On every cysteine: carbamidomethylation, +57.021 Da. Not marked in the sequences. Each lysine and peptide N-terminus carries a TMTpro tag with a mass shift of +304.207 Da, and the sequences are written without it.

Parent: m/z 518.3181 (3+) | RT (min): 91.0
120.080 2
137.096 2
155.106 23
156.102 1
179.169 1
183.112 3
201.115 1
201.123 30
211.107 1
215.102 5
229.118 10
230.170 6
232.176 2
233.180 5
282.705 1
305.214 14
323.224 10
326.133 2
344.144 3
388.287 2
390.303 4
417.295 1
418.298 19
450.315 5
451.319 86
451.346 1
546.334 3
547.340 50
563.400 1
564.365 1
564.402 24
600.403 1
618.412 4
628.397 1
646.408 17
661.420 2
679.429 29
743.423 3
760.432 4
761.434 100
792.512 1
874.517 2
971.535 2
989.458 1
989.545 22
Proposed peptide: LEVDIDIK, probability 0.99
Calculated mass: 1551.9369 Da | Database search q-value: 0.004 | Source protein: Fibrinogen alpha chain (FGA, P02671) | Taxon: Homo sapiens | Order taken from the database: none
Fragment annotation: 761.434 (b4), 451.319 (y1), 547.340 (b2), 201.123 (internal EV-CO), 679.429 (y3), 564.402 (y2), 989.545 (b6), 418.298 (b1), 646.408 (b3), 305.214 (tag ion), 229.118 (internal EV), 215.102 (internal VD), 618.412 (a3), 390.303 (a1), 344.144 (internal EVD), 743.423 (b4-H2O), 661.420 (y3-H2O), 874.517 (b5), 326.133 (internal EVD-H2O), 971.535 (b6-H2O), 628.397 (b3-H2O), 211.107 (internal EV-H2O), 792.512 (y4), 282.705 (y2^2)

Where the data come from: Taxonomy: Homo sapiens. The enzyme used for digestion was trypsin. Spectra were acquired by HCD fragmentation; the instrument was Orbitrap Exploris 480.